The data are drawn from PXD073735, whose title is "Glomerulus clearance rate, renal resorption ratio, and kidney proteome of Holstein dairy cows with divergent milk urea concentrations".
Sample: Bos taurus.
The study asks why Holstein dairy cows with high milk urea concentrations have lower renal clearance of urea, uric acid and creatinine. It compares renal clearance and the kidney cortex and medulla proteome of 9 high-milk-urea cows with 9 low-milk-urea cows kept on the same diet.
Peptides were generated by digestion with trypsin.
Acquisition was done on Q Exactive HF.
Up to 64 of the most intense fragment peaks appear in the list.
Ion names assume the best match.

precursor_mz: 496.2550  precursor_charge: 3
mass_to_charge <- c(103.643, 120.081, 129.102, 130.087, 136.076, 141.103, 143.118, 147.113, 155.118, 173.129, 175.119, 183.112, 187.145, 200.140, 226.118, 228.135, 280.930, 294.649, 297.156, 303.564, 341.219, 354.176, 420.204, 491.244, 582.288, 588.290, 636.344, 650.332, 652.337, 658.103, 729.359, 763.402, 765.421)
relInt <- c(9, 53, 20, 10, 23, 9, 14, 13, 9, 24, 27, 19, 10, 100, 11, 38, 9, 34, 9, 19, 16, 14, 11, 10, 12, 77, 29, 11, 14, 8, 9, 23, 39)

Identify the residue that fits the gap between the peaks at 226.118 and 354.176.
Here the gap is 128.058, a match for glutamine (Q) with its residue mass of 128.059.

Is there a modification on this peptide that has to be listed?
Negative.

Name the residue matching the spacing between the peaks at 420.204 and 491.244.
Subtraction gives 71.040, which matches the residue mass of alanine (A) (71.037).

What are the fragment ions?
120.081 (imm F), 175.119 (y1), 226.118 (b2), 294.649 (y5^2), 354.176 (b3), 420.204 (y3), 491.244 (y4), 582.288 (b5), 588.290 (y5), 729.359 (b6)

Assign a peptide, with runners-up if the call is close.
PQQIDFAVPANMR 99%

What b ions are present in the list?
b2, b3, b5 and b6.

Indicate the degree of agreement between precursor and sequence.
Calculated m/z 496.2539 implies an error of +2.2 ppm.